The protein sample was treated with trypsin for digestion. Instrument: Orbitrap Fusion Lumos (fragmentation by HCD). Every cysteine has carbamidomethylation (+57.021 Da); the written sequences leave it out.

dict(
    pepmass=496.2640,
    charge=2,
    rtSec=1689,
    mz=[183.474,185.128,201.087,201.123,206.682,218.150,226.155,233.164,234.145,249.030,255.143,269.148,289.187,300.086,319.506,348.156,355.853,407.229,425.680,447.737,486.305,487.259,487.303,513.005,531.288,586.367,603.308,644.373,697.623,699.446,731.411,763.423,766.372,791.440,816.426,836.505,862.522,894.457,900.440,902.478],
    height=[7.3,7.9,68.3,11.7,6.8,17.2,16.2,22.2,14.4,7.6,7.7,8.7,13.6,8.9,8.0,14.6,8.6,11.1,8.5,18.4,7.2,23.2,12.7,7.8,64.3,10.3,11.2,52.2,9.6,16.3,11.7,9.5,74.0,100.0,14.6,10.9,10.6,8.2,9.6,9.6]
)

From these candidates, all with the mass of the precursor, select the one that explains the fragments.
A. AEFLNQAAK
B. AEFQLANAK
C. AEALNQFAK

A
Matched b and y ions: 7 for A, 5 for B and 3 for C.

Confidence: very high, 99%
Peaks accounted for:
mz,ion
218.150,y2
289.187,y3
531.288,y5
644.373,y6
791.440,y7
201.087,b2
348.156,b3
201.123,y2-NH3
902.478,y8-H2O
487.259,precursor-H2O++